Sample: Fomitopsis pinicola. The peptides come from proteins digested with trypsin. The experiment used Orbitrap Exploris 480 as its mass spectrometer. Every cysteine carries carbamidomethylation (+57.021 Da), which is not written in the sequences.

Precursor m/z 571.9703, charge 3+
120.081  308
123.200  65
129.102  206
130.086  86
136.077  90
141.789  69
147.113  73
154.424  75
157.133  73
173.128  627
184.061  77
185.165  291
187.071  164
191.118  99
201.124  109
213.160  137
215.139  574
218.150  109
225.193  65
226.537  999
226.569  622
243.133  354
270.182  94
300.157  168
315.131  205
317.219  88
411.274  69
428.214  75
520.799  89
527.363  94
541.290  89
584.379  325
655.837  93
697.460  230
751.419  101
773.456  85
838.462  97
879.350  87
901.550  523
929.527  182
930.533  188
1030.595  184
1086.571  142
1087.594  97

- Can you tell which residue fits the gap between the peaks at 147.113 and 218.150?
  The two peaks differ by 71.037; this matches alanine (A), residue mass 71.037.

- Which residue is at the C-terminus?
  The residue is lysine (K).

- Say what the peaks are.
  120.081 -> immonium F | 129.102 -> y1-H2O | 130.086 -> y1-NH3 | 147.113 -> y1 | 173.128 -> a2 | 201.124 -> b2 | 218.150 -> y2 | 315.131 -> internal-GEQ | 428.214 -> internal-LGEQ | 541.290 -> y4 | 655.837 -> b12++ | 751.419 -> y6 | 838.462 -> y7 | 1086.571 -> y9

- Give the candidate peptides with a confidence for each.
  1) SLGEQIFTSPLHWAK (0.99)
Probably mixed in: LEGFLGPLVAK (2+, m/z 572.34): 243.133 -> b2 | 300.157 -> b3 | 317.219 -> y3 | 584.379 -> y6 | 697.460 -> y7 | 901.550 -> y9 | 1030.595 -> y10